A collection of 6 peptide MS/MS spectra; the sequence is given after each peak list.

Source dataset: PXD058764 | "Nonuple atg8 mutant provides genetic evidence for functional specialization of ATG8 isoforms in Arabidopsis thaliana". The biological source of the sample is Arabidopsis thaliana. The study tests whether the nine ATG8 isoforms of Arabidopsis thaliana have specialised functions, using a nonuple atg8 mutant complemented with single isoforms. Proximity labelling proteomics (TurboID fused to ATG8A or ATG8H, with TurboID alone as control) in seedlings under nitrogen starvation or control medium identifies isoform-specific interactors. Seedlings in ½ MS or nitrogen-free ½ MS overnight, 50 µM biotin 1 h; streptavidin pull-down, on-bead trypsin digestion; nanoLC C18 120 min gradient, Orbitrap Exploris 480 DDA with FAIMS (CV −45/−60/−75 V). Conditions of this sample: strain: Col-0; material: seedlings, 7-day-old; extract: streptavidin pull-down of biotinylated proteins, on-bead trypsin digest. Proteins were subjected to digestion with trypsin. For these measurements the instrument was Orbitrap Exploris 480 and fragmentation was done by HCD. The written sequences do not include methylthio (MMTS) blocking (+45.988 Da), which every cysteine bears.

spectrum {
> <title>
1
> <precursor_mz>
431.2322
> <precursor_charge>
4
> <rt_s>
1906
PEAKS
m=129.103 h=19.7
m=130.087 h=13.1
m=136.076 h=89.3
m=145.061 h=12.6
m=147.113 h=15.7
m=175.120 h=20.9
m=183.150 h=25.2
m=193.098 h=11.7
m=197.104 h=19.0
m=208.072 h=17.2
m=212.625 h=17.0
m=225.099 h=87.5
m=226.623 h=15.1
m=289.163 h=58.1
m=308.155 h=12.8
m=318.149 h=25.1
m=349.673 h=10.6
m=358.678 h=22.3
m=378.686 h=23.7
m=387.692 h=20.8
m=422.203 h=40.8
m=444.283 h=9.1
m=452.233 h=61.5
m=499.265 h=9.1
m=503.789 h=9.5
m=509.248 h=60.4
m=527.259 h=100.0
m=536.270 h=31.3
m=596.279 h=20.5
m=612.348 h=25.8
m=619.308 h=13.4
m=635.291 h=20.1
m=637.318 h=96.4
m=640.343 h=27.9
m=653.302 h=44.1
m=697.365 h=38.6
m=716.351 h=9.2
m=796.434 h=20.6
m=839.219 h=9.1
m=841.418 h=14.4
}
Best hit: RTGHYTPISAGHSPLK (85%); else another sequence or form (15%)
Interpreted peaks:
129.10: y1-H2O
130.09: y1-NH3
136.08: immonium Y
147.11: y1
226.62: b4(2+)
308.16: b5(2+)
349.67: b6-H2O(2+)
358.68: b6(2+)
444.28: y4
452.23: b4
503.79: y10(2+)
716.35: b6
796.43: y8

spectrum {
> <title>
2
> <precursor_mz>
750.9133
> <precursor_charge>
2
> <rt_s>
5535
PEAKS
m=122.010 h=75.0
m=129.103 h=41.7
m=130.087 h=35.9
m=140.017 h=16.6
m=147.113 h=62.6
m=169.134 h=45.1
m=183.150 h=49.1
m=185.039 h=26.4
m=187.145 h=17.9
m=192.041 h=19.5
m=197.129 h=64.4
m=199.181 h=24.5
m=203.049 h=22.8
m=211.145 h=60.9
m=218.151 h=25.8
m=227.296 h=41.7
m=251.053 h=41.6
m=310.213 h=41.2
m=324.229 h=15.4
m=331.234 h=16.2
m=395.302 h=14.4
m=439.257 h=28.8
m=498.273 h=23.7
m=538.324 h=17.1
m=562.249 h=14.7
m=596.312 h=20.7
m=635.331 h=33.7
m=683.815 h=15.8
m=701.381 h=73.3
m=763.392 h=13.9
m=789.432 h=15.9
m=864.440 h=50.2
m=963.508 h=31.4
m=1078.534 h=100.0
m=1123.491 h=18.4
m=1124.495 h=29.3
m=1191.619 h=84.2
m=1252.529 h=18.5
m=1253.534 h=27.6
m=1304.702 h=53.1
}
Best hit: VPLIDVTQHGFFK (99%)
Interpreted peaks:
129.10: y1-H2O
130.09: y1-NH3
147.11: y1
169.13: a2
183.15: internal PL-CO
197.13: b2
211.15: internal PL
310.21: b3
324.23: internal PLI
439.26: internal PLID
498.27: y4
538.32: b5
596.31: y10(2+)
635.33: y5
701.38: y12(2+)
763.39: y6
864.44: y7
963.51: y8
1078.53: y9
1191.62: y10
1304.70: y11

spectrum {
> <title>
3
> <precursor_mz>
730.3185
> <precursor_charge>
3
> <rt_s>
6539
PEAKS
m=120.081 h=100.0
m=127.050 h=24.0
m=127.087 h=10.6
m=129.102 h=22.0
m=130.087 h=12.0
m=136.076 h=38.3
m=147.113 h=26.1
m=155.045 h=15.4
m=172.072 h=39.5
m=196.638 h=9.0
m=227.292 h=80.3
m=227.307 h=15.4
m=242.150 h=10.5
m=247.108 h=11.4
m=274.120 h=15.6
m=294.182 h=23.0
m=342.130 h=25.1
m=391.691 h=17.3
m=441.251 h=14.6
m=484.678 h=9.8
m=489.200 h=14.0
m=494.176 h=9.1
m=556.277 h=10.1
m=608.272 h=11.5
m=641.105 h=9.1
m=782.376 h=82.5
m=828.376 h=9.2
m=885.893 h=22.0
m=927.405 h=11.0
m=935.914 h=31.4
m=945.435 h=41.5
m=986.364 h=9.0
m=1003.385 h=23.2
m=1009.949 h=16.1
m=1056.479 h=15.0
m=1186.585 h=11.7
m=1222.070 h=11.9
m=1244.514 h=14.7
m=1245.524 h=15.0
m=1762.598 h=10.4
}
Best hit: GNFTDGPYEIQYPEDFFK, carrying a sodium ion in place of a proton (+21.982 Da) at an undetermined site (90%)
Interpreted peaks:
120.08: immonium F
129.10: y1-H2O
130.09: y1-NH3
136.08: immonium Y
147.11: y1
155.05: b2-NH3
172.07: b2
242.15: internal IQ
294.18: y2
342.13: internal PED
391.69: y6(2+)
441.25: y3
489.20: internal PEDF
556.28: y4
782.38: y6
927.41: y15-NH3(2+)
935.91: y15(2+)
945.44: y7
986.36: b9-NH3
1003.39: b9
1056.48: y8-NH3
1186.59: y9
1244.51: b11
1245.52: b11 M+1

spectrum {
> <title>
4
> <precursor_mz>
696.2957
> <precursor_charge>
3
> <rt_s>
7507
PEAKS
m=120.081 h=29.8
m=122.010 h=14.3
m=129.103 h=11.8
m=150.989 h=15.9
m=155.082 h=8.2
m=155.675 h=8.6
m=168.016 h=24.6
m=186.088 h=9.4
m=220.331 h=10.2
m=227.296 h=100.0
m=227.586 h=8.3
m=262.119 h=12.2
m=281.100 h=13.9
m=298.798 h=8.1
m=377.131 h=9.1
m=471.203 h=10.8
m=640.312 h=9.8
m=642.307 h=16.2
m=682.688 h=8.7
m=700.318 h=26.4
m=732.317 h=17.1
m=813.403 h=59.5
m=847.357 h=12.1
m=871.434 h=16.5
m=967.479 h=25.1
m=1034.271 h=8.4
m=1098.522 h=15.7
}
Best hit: KPETEDLPGMGQFNCLLC (90%)
Interpreted peaks:
120.08: immonium F
155.08: internal PG
168.02: y1
186.09: internal GQ
262.12: internal FN
281.10: y2
377.13: internal NCL
471.20: internal PGMGQ
642.31: b12(2+)
700.32: b6
813.40: b7
847.36: b15(2+)
967.48: b9
1098.52: b10

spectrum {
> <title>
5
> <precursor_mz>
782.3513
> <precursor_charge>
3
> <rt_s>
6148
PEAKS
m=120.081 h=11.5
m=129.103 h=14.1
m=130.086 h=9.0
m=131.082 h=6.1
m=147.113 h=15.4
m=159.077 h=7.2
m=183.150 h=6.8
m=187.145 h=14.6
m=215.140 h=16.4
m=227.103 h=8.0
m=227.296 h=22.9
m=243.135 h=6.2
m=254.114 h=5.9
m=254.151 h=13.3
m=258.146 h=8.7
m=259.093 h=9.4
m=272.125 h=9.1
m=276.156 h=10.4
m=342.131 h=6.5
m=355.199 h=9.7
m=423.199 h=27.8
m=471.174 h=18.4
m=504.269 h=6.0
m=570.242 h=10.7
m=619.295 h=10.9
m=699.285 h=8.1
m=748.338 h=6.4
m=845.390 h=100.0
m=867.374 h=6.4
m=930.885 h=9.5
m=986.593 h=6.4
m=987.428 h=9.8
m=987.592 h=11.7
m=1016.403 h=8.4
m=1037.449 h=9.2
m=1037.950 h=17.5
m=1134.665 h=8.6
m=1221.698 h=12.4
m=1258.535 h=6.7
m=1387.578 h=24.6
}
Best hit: GTITLEECTIEEIPEDEVEK with a sodium ion in place of a proton (+21.982 Da); the site is not settled (90%)
Interpreted peaks:
129.10: y1-H2O
130.09: y1-NH3
131.08: a2
147.11: y1
159.08: b2
187.15: internal TI-CO
215.14: internal TI
227.10: internal PE
243.14: internal IE
254.15: b3-H2O
258.15: y2-H2O
259.09: internal EE
276.16: y2
342.13: internal PED
355.20: b4-H2O
423.20: y7(2+)
471.17: internal PEDE
504.27: y4
570.24: internal PEDEV
619.30: y5
699.29: internal PEDEVE
748.34: y6
845.39: y7
1016.40: b9
1037.45: y17(2+)
1037.95: y17(2+) M+1
1258.54: b11
1387.58: b12

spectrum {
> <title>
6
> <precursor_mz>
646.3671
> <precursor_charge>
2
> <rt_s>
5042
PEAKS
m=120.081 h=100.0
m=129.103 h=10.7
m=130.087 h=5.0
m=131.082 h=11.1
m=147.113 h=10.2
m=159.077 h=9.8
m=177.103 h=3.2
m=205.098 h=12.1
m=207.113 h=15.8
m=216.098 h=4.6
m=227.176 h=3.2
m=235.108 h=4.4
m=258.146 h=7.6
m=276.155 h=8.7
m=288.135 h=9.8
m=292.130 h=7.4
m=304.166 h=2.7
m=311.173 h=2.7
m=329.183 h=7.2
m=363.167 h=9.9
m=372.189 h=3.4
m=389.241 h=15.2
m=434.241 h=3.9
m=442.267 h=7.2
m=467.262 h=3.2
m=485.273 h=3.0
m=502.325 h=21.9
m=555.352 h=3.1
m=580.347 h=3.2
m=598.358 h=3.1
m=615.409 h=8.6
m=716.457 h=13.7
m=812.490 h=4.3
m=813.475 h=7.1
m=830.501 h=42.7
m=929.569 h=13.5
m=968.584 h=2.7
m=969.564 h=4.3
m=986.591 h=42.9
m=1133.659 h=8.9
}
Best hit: ASFGVNTILLEK (99%)
Interpreted peaks:
120.08: immonium F
129.10: y1-H2O
130.09: y1-NH3
131.08: a2
147.11: y1
159.08: b2
177.10: internal FG-CO
205.10: internal FG
207.11: internal SF-CO
216.10: internal NT
227.18: internal IL
235.11: internal SF
258.15: y2-H2O
276.16: y2
288.14: b3-H2O
292.13: internal SFG
304.17: internal FGV
311.17: internal NTI-H2O
329.18: internal NTI
363.17: b4
372.19: internal GVNT
389.24: y3
442.27: internal NTIL
502.33: y4
615.41: y5
716.46: y6
812.49: y7-H2O
813.48: y7-NH3
830.50: y7
929.57: y8
968.58: y9-H2O
969.56: y9-NH3
986.59: y9
1133.66: y10